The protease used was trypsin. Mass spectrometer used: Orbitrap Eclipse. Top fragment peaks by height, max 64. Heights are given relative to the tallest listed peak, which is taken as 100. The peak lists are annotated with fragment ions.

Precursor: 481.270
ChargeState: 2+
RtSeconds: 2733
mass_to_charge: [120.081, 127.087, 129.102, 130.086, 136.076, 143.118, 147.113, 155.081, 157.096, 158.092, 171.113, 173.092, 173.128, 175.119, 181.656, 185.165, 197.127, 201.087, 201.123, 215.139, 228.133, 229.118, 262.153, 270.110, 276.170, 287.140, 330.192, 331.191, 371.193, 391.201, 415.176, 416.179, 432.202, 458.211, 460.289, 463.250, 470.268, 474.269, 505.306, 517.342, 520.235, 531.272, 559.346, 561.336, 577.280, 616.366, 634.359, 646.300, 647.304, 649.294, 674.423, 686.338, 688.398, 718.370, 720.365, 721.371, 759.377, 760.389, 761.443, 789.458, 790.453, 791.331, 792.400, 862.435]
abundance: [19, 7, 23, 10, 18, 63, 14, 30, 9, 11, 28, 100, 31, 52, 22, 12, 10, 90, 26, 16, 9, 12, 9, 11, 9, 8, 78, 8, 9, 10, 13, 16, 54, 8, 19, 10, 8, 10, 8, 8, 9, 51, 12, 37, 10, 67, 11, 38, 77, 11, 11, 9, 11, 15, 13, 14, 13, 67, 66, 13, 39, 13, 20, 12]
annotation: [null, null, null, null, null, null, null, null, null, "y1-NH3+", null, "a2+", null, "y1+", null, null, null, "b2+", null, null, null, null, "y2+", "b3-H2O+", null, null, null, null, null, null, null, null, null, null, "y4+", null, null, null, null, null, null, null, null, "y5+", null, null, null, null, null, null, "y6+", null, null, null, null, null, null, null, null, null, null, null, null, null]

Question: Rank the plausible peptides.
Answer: AESLTVVSR (firm, 99%)

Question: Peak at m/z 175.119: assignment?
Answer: That's y1+ at m/z 175.119, in other words the last residue (R), charge 1+.